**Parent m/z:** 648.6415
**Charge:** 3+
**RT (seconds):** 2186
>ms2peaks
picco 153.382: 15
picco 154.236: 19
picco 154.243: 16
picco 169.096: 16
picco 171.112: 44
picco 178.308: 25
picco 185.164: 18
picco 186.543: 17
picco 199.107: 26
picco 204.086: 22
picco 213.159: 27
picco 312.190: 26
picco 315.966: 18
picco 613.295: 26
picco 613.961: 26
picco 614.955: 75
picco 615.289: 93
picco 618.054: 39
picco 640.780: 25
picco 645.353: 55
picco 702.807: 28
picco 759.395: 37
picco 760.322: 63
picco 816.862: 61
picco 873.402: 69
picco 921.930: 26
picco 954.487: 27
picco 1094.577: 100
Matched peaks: 171.112 = a2, 199.107 = b2, 312.190 = b3, 614.955 = y16³⁺, 615.289 = y16³⁺ M+1, 645.353 = y6, 702.807 = y12²⁺, 759.395 = y7, 760.322 = y13²⁺, 816.862 = y14²⁺, 873.402 = y15²⁺, 921.930 = y16²⁺
Peptide candidates:
  TPLLDEEEEENPDKASK | 90%
Molecular formula: C81H130N20O35
Calculated mass: 1942.9007 Da
Share of listed intensity explained: 58%
Bond coverage: 7 of 16
From protein: Plasma membrane calcium-transporting ATPase 4 (ATP2B4, P23634)
Protein positions: 1181-1197
Measured neutral mass: 1942.903 Da
Residues whose order the peaks leave open: P12-K17

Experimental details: Sampled organism(s): Homo sapiens. Digestion: trypsin. The instrument in this experiment was Orbitrap Fusion Lumos; ions were fragmented by HCD.